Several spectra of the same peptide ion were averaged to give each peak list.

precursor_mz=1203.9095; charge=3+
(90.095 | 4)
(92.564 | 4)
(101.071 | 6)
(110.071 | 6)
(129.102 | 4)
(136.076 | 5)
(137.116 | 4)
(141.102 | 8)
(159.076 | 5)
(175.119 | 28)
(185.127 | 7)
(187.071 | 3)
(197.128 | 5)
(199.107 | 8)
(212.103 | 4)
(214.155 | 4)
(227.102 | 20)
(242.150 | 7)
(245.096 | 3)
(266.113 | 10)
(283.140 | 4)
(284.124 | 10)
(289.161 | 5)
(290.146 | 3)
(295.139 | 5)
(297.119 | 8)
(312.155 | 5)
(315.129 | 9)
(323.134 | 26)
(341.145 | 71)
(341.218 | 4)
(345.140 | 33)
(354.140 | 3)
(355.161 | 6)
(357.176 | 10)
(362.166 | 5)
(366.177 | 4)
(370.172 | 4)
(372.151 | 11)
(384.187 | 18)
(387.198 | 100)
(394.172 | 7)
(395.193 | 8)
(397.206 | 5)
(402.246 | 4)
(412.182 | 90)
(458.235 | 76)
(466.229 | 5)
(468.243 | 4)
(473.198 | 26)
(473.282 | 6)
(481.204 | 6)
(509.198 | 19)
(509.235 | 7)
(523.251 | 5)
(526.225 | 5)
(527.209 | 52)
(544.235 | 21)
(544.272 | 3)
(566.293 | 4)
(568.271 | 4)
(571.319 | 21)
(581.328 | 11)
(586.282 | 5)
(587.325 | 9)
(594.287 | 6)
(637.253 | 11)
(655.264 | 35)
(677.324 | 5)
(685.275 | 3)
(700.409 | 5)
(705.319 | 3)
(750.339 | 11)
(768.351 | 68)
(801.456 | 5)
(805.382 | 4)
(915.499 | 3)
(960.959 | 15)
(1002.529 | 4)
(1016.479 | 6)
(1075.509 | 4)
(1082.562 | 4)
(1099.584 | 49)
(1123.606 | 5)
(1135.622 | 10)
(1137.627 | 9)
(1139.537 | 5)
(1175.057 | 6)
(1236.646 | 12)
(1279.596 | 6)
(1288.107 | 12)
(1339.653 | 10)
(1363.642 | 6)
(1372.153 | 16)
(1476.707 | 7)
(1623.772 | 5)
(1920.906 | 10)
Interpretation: Q[Gln->pyro-Glu]ATGADQLVPAPEAGATQPAEFHCHPSNTINALNR (confidence 99%)
Calculated monoisotopic mass: 3608.7066 Da
Matched intensity: 67%
Source protein: Low-affinity inorganic phosphate transporter PitA (pitA, P0AFJ7)
Location: 283-317
Residues whose order the peaks leave open: Q1-T3, P10-A11, P12-E13, G15-A16, T17-Q18, P19-E21
Peaks accounted for: 101.071: Q immonium | 110.071: H immonium | 159.076: int TG | 175.119: y1+ | 185.127: int AL | 187.071: int AD | 197.128: int VP | 199.107: int PE-CO | 214.155: int QL-CO | 227.102: int PE | 242.150: int QL | 266.113: b3-H2O+ | 284.124: b3+ | 289.161: y2+ | 315.129: int ADQ | 323.134: b4-H2O+ | 341.145: b4+ | 341.218: int QLV | 345.140: int TGAD | 355.161: int PEAG | 357.176: int DQL | 372.151: int GADQ | 384.187: a5+ | 394.172: b5-H2O+ | 395.193: int PAPE | 402.246: y3+ | 412.182: b5+ | 466.229: int PAPEA | 473.282: y4+ | 509.198: b6-H2O+ | 523.251: int PAPEAG | 527.209: b6+ | 587.325: y5+ | 637.253: b7-H2O+ | 655.264: b7+ | 685.275: int PAEFHC | 700.409: y6+ | 750.339: b8-H2O+ | 768.351: b8+ | 801.456: y7+ | 915.499: y8+ | 960.959: y17++ | 1002.529: y9+ | 1016.479: y18-NH3++ | 1075.509: y19++ | 1082.562: y10-NH3+ | 1099.584: y10+ | 1139.537: y21++ | 1175.057: y22++ | 1236.646: y11+ | 1279.596: y24-NH3++ | 1288.107: y24++ | 1339.653: y12+ | 1363.642: y26-NH3++ | 1372.153: y26++ | 1476.707: y13+ | 1623.772: y14+ | 1920.906: y17+

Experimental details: The sample was prepared from Escherichia coli. Fragment ions were generated by HCD.